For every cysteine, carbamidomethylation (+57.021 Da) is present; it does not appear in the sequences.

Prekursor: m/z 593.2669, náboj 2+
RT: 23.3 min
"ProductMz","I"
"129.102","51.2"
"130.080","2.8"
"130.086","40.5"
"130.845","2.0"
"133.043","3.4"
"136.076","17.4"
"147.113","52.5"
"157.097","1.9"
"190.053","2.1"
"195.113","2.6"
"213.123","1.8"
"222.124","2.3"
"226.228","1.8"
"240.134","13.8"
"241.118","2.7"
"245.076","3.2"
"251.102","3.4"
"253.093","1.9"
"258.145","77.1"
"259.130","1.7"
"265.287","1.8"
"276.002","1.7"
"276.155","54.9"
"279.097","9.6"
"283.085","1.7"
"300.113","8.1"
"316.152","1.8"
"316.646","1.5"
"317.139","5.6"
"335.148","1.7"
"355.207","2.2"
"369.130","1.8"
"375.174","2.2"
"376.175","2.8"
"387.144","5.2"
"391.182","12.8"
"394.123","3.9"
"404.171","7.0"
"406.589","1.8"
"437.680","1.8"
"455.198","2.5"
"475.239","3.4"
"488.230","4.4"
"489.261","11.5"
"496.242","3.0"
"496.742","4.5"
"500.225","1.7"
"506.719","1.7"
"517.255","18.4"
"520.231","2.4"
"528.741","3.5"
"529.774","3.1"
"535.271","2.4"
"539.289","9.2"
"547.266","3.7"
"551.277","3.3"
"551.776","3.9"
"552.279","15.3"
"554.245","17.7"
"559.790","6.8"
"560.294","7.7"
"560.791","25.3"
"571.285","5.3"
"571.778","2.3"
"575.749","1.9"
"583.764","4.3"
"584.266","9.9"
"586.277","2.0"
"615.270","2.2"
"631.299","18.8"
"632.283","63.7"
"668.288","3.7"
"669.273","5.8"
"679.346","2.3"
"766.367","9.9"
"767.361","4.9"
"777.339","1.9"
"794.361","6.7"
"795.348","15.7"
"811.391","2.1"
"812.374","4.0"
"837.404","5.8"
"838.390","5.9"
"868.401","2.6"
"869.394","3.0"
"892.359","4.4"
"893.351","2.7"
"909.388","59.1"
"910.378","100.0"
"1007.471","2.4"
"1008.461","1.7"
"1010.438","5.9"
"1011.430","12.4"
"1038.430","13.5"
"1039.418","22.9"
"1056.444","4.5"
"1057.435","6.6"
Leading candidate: CRSIN(deam)YDEK (0.85); CRSINYDEK picked at isotope +1 (0.10)
Molecular formula: C48H76N14O19S; Calculated monoisotopic mass: 1184.5132 Da; Precursor mass error: +5.1 ppm; Explained intensity: 65%; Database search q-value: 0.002; Precursor neutral mass: 1184.519 Da; Order taken from the database: C1-R2
Explained peaks, taking the likeliest candidate: 910.378 -> b7, 258.145 -> y2-H2O, 632.283 -> b5, 276.155 -> y2, 147.113 -> y1, 129.102 -> y1-H2O, 130.086 -> y1-NH3, 1039.418 -> b8, 517.255 -> b4, 554.245 -> y4, 136.076 -> imm(Y), 795.348 -> b6, 391.182 -> y3, 489.261 -> a4, 584.266 -> precursor-H2O^2, 279.097 -> int N(deam)Y, 300.113 -> b2-NH3, 404.171 -> b3, 669.273 -> y5, 317.139 -> b2, 387.144 -> b3-NH3, 892.359 -> b7-H2O, 394.123 -> int N(deam)YD, 133.043 -> a1, 251.102 -> int N(deam)Y-CO, 245.076 -> int DE, 869.394 -> y7, 376.175 -> a3, 893.351 -> b7-NH3, 1007.471 -> y8-H2O, 777.339 -> b6-H2O, 316.152 -> int SIN(deam), 259.130 -> b4^2, 1008.461 -> y8-NH3, 500.225 -> b4-NH3, 316.646 -> b5^2

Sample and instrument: Enzyme used for proteolysis: trypsin. Measured on Orbitrap Exploris 480 (HCD).